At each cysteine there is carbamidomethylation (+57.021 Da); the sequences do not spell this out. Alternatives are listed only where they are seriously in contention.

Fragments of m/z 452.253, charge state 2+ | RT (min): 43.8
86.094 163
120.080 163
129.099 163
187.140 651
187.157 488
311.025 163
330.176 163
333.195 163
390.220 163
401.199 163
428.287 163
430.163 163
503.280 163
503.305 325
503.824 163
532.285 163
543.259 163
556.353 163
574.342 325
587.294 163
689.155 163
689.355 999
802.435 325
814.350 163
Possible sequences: {"TIDALGWK": "98%"}
Molecular formula: C42H66N10O12 | Bond coverage: 6 of 7 | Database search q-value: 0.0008 | Precursor neutral mass: 902.491 Da | Order not fixed by the main ion series: W7-K8
Peak assignments: 86.09 = imm(L/I) | 333.20 = y2+ | 390.22 = y3+ | 401.20 = b4+ | 503.31 = y4+ | 574.34 = y5+ | 689.36 = y6+ | 802.44 = y7+

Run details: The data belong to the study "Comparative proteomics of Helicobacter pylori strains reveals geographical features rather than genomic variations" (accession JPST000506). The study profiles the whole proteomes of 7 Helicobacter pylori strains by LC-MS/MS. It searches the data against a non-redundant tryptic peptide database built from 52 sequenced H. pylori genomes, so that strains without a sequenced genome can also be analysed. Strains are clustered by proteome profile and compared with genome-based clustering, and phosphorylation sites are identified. The sample: organism: Helicobacter pylori. Enzyme: trypsin.